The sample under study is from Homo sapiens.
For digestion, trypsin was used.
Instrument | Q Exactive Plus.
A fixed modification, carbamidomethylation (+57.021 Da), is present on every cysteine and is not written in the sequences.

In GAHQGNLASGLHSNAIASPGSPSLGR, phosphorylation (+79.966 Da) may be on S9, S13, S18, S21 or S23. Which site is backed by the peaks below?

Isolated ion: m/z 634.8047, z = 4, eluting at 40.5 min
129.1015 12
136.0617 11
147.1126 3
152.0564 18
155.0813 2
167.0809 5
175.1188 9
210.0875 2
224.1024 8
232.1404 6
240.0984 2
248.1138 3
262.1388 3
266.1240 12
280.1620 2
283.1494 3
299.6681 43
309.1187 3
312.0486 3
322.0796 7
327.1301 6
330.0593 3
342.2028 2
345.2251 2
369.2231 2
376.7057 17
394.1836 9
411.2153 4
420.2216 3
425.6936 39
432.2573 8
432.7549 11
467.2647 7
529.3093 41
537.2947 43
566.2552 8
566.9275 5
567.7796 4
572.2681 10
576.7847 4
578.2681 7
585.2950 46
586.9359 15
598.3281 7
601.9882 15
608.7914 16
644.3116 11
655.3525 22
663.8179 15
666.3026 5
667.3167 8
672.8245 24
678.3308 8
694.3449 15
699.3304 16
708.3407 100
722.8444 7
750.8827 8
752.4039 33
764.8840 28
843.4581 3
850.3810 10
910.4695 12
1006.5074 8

Supporting ion data: y(4) at 432.2573 and y(5) at 529.3093. Fit: S21, not S23. The assignment to S21 agrees with y(8)²⁺ at 425.6936 and y(8) at 850.3810, while the assignment to S18 does not. S21 accounts for y(8)²⁺ at 425.6936, b(15)²⁺ at 708.3407 and b(16)²⁺ at 764.8840, which S13 cannot do. Modification site S21, peptide GAHQGNLASGLHSNAIASPGS[Phospho]PSLGR.

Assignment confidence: 0.99
Annotated peaks: 155.0813 = internal-PG | 175.1188 = y(1) | 232.1404 = y(2) | 248.1138 = b(3)-H2O | 266.1240 = b(3) | 299.6681 = y(6)-H3PO4²⁺ | 322.0796 = internal-PGS[Phospho] | 345.2251 = y(3) | 376.7057 = y(8)-H3PO4²⁺ | 394.1836 = b(4) | 420.2216 = y(9)-H3PO4²⁺ | 425.6936 = y(8)²⁺ | 432.2573 = y(4) | 529.3093 = y(5) | 598.3281 = y(6)-H3PO4 | 655.3525 = y(7)-H3PO4 | 663.8179 = b(14)-H2O²⁺ | 672.8245 = b(14)²⁺ | 678.3308 = b(7) | 699.3304 = b(15)-H2O²⁺ | 708.3407 = b(15)²⁺ | 752.4039 = y(8)-H3PO4 | 764.8840 = b(16)²⁺ | 850.3810 = y(8) | 910.4695 = y(10)-H3PO4 | 1006.5074 = b(11)